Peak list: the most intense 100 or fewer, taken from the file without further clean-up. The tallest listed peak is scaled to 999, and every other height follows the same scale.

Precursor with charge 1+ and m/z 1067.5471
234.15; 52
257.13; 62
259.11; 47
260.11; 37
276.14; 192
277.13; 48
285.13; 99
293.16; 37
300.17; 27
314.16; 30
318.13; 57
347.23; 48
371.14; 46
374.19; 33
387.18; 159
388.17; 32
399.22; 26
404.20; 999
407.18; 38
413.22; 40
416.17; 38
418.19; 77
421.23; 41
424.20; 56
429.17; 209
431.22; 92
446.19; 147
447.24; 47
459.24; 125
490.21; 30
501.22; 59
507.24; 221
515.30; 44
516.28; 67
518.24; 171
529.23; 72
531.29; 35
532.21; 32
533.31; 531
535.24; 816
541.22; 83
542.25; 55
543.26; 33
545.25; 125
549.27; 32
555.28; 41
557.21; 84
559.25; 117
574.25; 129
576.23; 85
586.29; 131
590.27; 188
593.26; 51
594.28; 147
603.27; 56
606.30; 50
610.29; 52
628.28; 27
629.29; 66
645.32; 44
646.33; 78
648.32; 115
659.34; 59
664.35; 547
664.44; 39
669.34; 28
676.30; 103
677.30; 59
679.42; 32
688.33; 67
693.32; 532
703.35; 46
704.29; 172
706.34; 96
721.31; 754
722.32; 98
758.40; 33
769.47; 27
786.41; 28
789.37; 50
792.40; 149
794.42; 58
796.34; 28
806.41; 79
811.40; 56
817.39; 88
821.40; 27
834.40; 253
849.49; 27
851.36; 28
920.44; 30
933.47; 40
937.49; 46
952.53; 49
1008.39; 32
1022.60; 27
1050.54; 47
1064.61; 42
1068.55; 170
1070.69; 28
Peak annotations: 234.15 (y2 +SK); 347.23 (y3 +I); 533.31 (y4 +W); 664.35 (y5 +M); 792.40 (y6 +Q); 276.14 (b2 +FQ); 404.20 (b3 +Q); 535.24 (b4 +M); 721.31 (b5 +W); 834.40 (b6 +I); 515.30 (y4-H2O); 704.29 (b5-NH3); 507.24 (a4); 693.32 (a5); 806.41 (a6); 257.13 (QQ internal); 260.11 (QM internal); 300.17 (WI internal); 388.17 (QQM internal); 431.22 (MWI internal); 446.19 (QMW internal); 574.25 (QQMW internal); 722.32 (b5 isotope)
Ranked matches:
1. FQQMWISK, firm
Calculated monoisotopic mass: 1066.5270 Da
Matched intensity: 55%
Backbone bonds with an ion: 5 of 7
Order not fixed by the main ion series: F1-Q2, S7-K8

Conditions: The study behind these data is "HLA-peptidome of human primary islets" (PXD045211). The origin of the sample is Homo sapiens. Note that the peptides were measured with no protease digestion. Acquired on timsTOF SCP.